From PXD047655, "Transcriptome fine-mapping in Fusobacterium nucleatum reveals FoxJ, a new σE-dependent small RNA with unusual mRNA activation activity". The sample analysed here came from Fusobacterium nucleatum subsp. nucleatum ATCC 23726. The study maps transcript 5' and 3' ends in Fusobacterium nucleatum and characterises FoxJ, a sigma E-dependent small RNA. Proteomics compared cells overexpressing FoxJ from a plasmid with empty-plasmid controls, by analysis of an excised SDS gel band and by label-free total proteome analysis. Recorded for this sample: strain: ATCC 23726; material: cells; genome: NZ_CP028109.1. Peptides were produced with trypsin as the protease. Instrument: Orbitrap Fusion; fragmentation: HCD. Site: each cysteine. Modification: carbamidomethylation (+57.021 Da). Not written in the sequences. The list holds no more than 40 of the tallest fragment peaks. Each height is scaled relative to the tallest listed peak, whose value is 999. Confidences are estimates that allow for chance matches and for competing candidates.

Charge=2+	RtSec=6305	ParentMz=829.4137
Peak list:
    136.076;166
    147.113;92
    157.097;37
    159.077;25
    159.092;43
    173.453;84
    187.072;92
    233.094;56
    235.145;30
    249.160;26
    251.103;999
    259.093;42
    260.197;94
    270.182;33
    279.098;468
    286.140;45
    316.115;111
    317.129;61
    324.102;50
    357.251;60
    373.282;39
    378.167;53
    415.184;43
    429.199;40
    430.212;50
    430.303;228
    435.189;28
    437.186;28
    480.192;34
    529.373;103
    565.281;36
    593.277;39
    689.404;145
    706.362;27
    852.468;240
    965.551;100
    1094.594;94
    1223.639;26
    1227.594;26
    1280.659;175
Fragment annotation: {"147.113": "y1", "260.197": "y2", "373.282": "y3", "430.303": "y4", "529.373": "y5", "689.404": "y6", "852.468": "y7", "965.551": "y8", "1094.594": "y9", "1223.639": "y10", "1280.659": "y11", "279.098": "b2", "378.167": "b3", "435.189": "b4", "251.103": "a2", "157.097": "int(VG)", "159.077": "int(GE-CO)", "187.072": "int(GE)", "259.093": "int(EE)", "270.182": "int(VGL)", "286.140": "int(VGE)", "316.115": "int(GEE)", "317.129": "int(CVG)", "324.102": "int(YC)", "415.184": "int(VGEE)", "429.199": "int(GEEI)", "430.212": "int(CVGL)", "437.186": "int(IYC)", "480.192": "int(YCVG)", "136.076": "Imm-Y"}
Proposed peptide: DYVGEEIYCVGLLK - 0.99
Formula: C75H116N16O24S; Calculated mass: 1656.8069 Da; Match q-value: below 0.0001; Protein: Hypoxanthine phosphoribosyltransferase (hpt, D5RFY7); Location: 28-41; Protein's organism: Fusobacterium nucleatum; Observed mass: 1656.813 Da